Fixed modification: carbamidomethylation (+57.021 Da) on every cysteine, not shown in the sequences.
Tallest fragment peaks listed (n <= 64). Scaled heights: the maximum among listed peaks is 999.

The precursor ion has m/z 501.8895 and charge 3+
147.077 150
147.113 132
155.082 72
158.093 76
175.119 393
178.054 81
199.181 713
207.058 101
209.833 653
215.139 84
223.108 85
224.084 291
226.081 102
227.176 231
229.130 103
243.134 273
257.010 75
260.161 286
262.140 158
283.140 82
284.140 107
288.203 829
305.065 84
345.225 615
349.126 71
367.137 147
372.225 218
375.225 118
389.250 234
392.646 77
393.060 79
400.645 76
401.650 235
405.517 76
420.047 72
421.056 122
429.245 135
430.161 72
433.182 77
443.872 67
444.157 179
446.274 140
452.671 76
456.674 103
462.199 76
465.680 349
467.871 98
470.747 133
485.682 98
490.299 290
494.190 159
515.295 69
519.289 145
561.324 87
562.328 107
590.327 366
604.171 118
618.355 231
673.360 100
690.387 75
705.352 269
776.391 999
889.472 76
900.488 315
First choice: DNHLAPGQQTTLR, carrying an iron(III) ion in place of three protons (+52.911 Da) at an undetermined site (highly likely)
Protein: Complement C3 (C3, P01027)
Ion assignments: 158.093 is y1-17, 175.119 is y1, 283.140 is int PGQ, 288.203 is y2, 372.225 is y3-17, 389.250 is y3, 420.047 is b3, 490.299 is y4, 604.171 is b5, 618.355 is y5, 900.488 is y8

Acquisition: The sample under study is from Mus musculus. Recorded for this sample: material: cerebrospinal fluid. Proteolytic enzyme: trypsin. The instrument in this experiment was Q Exactive HF; ions were fragmented by HCD.